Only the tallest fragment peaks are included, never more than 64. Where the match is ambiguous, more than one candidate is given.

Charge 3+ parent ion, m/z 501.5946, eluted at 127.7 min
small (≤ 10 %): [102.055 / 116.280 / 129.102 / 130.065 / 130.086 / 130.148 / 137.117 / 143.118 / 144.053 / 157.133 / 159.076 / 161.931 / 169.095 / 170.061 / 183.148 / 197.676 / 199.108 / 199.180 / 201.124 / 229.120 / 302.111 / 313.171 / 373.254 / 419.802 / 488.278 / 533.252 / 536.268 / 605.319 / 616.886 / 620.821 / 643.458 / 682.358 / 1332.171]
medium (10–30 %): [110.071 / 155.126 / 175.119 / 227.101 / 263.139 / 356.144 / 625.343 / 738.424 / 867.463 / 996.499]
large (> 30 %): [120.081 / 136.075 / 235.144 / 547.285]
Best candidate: VYFPEQ(deam)IHDVVR
Estimated probability: 99%
Other candidates: none found
Modified residues: deamidation on Q6
Matched intensity: 76%
Backbone bonds with an ion: 9 of 11
Precursor neutral mass: 1501.762 Da
Order not fixed by the main ion series: V1-Y2
Explained peaks:
Imm-Y: 136.075
Imm-F: 120.081
y9^2+: 547.285
a2: 235.144
y5: 625.343
y8: 996.499
Imm-H: 110.071
y1: 175.119
internal-PE: 227.101
b2: 263.139
y6: 738.424
internal-PEQ(deam): 356.144
y7: 867.463
y10^2+: 620.821
y3: 373.254
y5^2+: 313.171
internal-PE-28: 199.108
y4: 488.278
Imm-E: 102.055

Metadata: This one is from Homo sapiens. Recorded for this sample: material: formalin-fixed paraffin-embedded tumor tissue; clinical group: diffuse large B-cell lymphoma; mixed: patient tumor and super-SILAC cell line standard; extract: tryptic peptides, strong anion exchange fractionation. For digestion, trypsin was used. The peptide ions were fragmented by HCD.